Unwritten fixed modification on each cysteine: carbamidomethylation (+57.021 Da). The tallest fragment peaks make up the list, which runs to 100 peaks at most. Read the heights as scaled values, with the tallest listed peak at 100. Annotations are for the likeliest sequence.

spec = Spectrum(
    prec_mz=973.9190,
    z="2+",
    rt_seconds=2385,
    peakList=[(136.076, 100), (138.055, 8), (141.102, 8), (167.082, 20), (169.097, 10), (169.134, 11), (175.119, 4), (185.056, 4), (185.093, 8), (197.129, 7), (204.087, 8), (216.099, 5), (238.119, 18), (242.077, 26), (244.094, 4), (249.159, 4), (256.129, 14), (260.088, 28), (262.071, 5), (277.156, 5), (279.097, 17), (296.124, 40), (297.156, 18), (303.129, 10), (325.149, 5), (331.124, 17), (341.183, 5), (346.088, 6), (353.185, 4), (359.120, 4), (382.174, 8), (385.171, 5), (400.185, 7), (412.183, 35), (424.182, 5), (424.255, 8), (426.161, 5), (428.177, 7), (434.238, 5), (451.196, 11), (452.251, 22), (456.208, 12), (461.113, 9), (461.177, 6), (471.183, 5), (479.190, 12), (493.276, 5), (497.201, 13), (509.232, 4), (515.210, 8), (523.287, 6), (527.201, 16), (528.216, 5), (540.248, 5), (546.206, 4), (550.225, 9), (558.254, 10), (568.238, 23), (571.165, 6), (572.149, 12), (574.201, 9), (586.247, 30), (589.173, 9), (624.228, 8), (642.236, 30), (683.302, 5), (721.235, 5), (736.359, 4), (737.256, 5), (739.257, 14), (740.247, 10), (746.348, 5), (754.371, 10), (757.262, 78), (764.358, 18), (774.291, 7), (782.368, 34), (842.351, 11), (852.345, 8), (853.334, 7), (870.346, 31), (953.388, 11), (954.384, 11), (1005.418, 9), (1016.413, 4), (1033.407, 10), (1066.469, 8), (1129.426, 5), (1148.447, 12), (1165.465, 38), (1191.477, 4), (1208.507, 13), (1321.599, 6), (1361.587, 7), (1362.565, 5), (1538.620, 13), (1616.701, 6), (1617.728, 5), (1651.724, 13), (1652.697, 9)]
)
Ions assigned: y2 +YN at 296.124; y10 at 1165.465; y12 +PV at 1361.587; y15 +PSA at 1616.701; b3 +GSD at 260.088; b4 +A at 331.124; b5 +P at 428.177; b6 +S at 515.210; b7 +A at 586.247; b8 +P at 683.302; b9 +V at 782.368; b16 at 1538.620; y2-NH3 at 279.097; y6-NH3 at 737.256; y10-NH3 at 1148.447; b3-H2O at 242.077; b6-H2O at 497.201; b7-H2O at 568.238; b9-H2O at 764.358; a4 at 303.129; a5 at 400.185; a7 at 558.254; a9 at 754.371; internal APS-H2O at 238.119; internal APS at 256.129; internal PAQ at 297.156; internal DDD at 346.088; internal PSAP at 353.185; internal QDD at 359.120; internal PAQD at 412.183; internal PSAPV at 452.251; internal DDDD at 461.113; internal PVPAQ at 493.276; internal PAQDDD at 642.236; immonium Y at 136.076
Sequences that fit:
#1 GSDAPSAPVPAQDDDDLYN	confident, 99%
PTMs: none
Molecular formula: C81H119N21O35
Explained intensity: 52%
Cleavages seen: 9 of 18
Measured neutral mass: 1945.823 Da

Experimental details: Digestion of the proteins employed trypsin. Fragmentation used: HCD.